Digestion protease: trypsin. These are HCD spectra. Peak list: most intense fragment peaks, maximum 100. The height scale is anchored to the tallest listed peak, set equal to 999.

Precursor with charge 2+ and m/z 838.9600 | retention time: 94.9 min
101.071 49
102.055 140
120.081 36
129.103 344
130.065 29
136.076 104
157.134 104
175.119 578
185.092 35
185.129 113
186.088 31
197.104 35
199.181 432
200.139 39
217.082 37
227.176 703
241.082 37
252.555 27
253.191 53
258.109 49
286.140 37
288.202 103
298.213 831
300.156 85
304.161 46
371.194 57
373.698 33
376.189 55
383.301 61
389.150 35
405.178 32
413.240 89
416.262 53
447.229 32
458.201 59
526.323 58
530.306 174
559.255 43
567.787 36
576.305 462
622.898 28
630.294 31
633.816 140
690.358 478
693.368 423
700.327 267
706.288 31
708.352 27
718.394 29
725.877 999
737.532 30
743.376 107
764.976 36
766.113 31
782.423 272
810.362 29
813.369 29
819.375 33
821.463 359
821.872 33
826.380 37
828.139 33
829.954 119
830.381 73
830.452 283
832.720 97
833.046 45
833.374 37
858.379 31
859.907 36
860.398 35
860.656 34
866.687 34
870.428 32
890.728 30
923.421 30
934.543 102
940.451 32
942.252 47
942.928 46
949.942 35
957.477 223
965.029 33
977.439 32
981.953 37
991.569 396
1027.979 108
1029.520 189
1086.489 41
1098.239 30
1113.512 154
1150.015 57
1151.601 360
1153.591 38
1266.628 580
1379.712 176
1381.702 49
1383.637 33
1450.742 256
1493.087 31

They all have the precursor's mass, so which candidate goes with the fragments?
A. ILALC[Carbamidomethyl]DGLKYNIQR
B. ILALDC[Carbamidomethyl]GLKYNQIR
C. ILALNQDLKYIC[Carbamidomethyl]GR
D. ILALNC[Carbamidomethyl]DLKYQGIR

B. Matched fragment ions of the b and y series: 17 for A, 21 for B, 10 for C and 11 for D.

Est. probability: 99%
Interpreted peaks:
- y12 2+, 725.877
- b3, 298.213
- b2, 227.176
- y10, 1266.628
- y1, 175.119
- y11 2+, 690.358
- y9 2+, 576.305
- a2, 199.181
- y5, 693.368
- y8, 991.569
- y9, 1151.601
- y6, 821.463
- p-NH3 2+, 830.452
- y13 2+, 782.423
- y12, 1450.742
- y11, 1379.712
- y4, 530.306
- y10 2+, 633.816
- p-H2O 2+, 829.954
- LA internal, 185.129
- b7, 743.376
- immonium Y, 136.076
- LA-CO internal, 157.134
- y2, 288.202
- y7, 934.543
- LALD internal, 413.240
- ALD internal, 300.156
- b5, 526.323
- y3, 416.262
- immonium Q, 101.071
- y9-NH3 2+, 567.787
- LDC[Carbamidomethyl] internal, 389.150